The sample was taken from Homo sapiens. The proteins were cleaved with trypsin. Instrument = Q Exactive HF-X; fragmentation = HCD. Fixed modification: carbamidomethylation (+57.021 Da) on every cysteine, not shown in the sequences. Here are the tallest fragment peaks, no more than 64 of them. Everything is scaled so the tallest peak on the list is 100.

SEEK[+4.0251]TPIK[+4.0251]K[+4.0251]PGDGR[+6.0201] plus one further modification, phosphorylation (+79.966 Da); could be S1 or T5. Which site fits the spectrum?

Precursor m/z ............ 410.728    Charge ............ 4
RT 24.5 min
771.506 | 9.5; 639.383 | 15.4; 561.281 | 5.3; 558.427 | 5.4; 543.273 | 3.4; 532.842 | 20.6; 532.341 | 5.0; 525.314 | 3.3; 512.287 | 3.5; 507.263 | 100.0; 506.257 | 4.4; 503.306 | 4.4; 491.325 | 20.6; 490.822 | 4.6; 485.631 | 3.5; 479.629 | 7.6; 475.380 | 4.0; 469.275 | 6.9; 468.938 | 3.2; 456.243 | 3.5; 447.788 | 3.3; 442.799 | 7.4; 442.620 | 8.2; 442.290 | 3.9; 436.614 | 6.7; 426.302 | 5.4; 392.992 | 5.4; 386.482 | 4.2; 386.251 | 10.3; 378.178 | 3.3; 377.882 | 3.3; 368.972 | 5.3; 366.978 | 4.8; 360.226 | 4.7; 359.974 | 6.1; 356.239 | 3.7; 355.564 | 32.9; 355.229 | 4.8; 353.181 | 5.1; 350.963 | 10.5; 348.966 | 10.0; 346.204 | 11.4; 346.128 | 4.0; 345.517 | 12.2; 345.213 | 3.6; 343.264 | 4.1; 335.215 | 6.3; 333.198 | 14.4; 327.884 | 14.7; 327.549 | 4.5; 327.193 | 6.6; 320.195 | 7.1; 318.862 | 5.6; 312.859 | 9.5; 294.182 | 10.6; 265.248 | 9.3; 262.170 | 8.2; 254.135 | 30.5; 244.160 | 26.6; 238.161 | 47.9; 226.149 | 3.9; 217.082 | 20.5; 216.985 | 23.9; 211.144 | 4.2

SEEK[+4.0251]T[+79.9663]PIK[+4.0251]K[+4.0251]PGDGR[+6.0201], with T5 as the site. Checked against b2 at 217.082 and b3 at 346.128: T5 fits, no fit for S1.

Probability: 0.99
Fragment assignments: 238.16 is y2 | 507.26 is y5 | 254.14 is y5++ | 639.38 is y6 | 320.20 is y6++ | 771.51 is y7 | 386.25 is y7++ | 442.80 is y8++ | 491.33 is y9++ | 327.88 is y9+++ | 217.08 is b2 | 346.13 is b3 | 532.84 is y10-H3PO4++ | 561.28 is b5-H3PO4 | 211.14 is int PI | 244.16 is int EK[+4.0251]-H2O | 262.17 is int EK[+4.0251] | 265.25 is int K[+4.0251]K[+4.0251] | 343.26 is int PIK[+4.0251]